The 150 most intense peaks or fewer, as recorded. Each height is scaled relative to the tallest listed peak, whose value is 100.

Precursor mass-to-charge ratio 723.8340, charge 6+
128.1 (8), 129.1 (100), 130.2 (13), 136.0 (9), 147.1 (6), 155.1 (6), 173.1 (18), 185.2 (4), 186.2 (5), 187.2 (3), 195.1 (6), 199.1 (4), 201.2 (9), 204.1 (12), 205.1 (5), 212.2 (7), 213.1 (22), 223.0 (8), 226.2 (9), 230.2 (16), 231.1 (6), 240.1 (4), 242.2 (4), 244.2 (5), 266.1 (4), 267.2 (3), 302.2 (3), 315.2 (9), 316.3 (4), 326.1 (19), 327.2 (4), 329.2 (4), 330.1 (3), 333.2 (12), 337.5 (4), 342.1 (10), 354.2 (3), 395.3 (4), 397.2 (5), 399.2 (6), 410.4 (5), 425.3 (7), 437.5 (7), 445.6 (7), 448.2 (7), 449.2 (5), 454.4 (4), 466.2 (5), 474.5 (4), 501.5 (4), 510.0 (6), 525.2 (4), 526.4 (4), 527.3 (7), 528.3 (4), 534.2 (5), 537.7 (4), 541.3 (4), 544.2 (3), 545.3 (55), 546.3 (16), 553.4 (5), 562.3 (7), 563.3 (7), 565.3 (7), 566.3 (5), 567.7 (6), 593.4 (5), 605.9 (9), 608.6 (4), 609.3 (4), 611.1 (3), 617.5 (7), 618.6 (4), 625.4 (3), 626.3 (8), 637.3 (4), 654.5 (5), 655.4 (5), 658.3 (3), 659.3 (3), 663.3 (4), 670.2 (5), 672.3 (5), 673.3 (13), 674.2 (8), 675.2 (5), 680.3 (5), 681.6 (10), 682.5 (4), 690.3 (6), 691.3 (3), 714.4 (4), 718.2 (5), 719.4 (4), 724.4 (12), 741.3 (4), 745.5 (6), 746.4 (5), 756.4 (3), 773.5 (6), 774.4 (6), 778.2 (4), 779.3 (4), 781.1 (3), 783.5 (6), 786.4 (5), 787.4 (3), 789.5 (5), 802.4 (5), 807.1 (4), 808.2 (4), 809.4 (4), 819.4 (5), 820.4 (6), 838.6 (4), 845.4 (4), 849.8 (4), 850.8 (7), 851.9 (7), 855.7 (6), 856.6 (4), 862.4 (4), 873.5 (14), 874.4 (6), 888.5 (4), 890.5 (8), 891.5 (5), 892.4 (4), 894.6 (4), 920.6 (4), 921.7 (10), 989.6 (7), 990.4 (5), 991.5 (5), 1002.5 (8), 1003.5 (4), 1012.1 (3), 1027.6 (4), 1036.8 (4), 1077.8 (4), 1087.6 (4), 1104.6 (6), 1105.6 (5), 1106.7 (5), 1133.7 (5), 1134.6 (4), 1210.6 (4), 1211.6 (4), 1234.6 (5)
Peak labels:
* 147.1 = y1+
* 204.1 = y2+
* 333.2 = y3+
* 448.2 = y4+
* 545.3 = y5+
* 673.3 = y6+
* 786.4 = y7+
* 873.5 = y8+
* 1002.5 = y9+
* 1234.6 = y11+
* 201.2 = b2+
* 329.2 = b3+
* 541.3 = b5+
* 654.5 = b6+
* 890.5 = b8+
* 129.1 = y1-H2O+
* 315.2 = y3-H2O+
* 173.1 = a2+
* 626.3 = a6+
* 136.0 = immonium Y
* 546.3 = y5+ isotope
* 787.4 = y7+ isotope
* 874.4 = y8+ isotope
* 891.5 = b8+ isotope
* 1003.5 = y9+ isotope
Top hit: VTKPDLVHQEAVDKEES(+79.97)YESSGEHESLTMESLKPDEGK
Posterior probability: 25%
Other possibilities: VTKPDLVHQEAVDKEESYES(+79.97)SGEHESLTMESLKPDEGK, 25%; VTKPDLVHQEAVDKEESYESS(+79.97)GEHESLTMESLKPDEGK, 20%; VTKPDLVHQEAVDKEESYESSGEHES(+79.97)LTMESLKPDEGK, 15%
Positional isomers that this scan does not fully resolve.
From protein: Microtubule-associated protein 2 (Map2, P20357)
Neutral mass: 4336.960 Da

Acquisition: The sample was sourced from Mus musculus. MS instrument: Orbitrap Fusion Lumos. The fragment scans are low resolution (about ±0.5 m/z).